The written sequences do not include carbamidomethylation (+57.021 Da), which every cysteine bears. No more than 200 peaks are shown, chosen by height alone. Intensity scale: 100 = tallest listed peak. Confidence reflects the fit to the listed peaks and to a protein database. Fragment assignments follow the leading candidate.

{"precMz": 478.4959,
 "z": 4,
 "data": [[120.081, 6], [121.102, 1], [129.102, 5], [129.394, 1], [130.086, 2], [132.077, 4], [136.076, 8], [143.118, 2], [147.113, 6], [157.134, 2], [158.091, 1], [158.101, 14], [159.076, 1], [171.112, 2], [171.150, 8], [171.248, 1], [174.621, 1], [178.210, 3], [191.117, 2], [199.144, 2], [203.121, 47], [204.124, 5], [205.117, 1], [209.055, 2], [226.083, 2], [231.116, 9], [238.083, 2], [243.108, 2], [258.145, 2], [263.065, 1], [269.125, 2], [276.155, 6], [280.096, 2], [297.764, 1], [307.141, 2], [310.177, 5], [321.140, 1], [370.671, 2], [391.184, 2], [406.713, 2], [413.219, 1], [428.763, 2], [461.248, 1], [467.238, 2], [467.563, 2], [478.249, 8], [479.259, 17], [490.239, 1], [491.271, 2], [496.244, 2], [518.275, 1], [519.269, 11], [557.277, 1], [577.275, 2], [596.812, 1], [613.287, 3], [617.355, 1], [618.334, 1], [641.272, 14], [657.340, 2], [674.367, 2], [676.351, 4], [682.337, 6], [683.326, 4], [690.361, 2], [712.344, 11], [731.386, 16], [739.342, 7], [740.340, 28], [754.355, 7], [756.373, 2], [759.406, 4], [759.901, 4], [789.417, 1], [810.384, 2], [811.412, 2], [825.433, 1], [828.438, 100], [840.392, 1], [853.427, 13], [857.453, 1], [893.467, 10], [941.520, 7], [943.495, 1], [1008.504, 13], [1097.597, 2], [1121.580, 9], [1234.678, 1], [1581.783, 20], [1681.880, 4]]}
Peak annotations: y1 147.113, y2 310.177, y5 674.367, y6 731.386, y7 828.438, y8 941.520, y10 1097.597, y11 1234.678, y14 1581.783, b2 231.116, y1-H2O 129.102, y1-NH3 130.086, y5-NH3 657.340, y7-NH3 811.412, a2 203.121, internal-VA-CO 143.118, internal-VA 171.112, internal-VV-CO 171.150, internal-VV 199.144, internal-PGN 269.125, internal-PGNLH 519.269, immonium Y 136.076, a2 isotope 204.124
Assignment: MVVAM(ox)EHGVIPGNLHYK (prob. 98%)
PTMs: oxidation on M5; Explained intensity: 50%; Backbone bonds with an ion: 10 of 16; From protein: Fatty acid synthase (LOC113498344, A0A7E5W0P0); Species: Trichoplusia ni; Precursor neutral mass: 1909.954 Da

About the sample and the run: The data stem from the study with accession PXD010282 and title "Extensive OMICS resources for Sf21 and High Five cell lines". Species listed for the study: Spodoptera frugiperda and Trichoplusia ni. Sample details: strain: High Five; material: cells; extract: tryptic peptides, high pH reversed-phase prefractionated; method: MaxQuant Andromeda peak list, HCD FTMS. The proteins underwent trypsin digestion. Fragment m/z values are singly charged equivalents where a charge could be assigned, and as recorded otherwise.